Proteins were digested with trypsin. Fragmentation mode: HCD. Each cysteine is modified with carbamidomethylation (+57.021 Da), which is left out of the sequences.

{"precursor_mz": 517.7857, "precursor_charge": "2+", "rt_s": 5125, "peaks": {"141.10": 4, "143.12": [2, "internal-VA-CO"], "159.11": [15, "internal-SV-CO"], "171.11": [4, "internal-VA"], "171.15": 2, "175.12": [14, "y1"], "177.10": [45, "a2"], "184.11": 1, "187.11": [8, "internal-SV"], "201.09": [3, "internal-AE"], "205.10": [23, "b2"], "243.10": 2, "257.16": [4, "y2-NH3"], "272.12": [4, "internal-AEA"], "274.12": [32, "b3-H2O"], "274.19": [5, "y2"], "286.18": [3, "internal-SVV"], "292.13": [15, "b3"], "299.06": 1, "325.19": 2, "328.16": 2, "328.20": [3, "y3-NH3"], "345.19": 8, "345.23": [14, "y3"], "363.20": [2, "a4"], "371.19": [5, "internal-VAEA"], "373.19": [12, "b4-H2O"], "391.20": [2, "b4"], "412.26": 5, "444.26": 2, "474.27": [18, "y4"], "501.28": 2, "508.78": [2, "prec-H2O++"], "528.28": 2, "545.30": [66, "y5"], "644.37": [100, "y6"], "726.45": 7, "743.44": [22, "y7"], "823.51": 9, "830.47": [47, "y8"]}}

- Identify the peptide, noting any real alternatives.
  GFSVVAEAVR (99%)

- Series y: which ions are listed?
  y1, y2, y3, y4, y5, y6, y7 and y8.

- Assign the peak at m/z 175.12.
  m/z 175.12 is due to y1, that is, the last residue (R), charge 1+.